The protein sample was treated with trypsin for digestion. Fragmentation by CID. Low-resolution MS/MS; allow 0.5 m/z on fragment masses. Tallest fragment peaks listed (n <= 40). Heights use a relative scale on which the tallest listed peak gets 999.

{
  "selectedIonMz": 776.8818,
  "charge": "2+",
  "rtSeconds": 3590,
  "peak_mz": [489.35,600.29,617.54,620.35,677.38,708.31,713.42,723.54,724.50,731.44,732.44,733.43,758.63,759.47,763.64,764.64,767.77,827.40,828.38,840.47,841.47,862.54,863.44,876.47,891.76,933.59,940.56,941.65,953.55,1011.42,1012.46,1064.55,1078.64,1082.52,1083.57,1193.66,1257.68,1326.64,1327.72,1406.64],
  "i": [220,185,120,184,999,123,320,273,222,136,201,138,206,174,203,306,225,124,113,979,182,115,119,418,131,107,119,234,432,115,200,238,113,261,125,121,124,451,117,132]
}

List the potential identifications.
1. ILDEELYGMENVK (prob. 0.99)

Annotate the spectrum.
y4	489.35
b5	600.29
y5	620.35
y6	677.38
b6	713.42
p-H2O^2	767.77
y7	840.47
y7+i	841.47
b7	876.47
b8	933.59
y8	953.55
b9	1064.55
y9	1082.52
y9+i	1083.57
b10	1193.66
y11	1326.64
y11+i	1327.72
b12	1406.64

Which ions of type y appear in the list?
y4, y5, y6, y7, y8, y9 and y11.

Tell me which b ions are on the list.
b5, b6, b7, b8, b9, b10 and b12.

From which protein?
ATP-dependent Lon protease (SAMN02745229_04026, A0A1M6G4H5, Butyrivibrio fibrisolvens), residues 241 to 253.

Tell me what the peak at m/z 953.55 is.
The peak at m/z 953.55 is y8: the last 8 residues (LYGMENVK), charge 1+.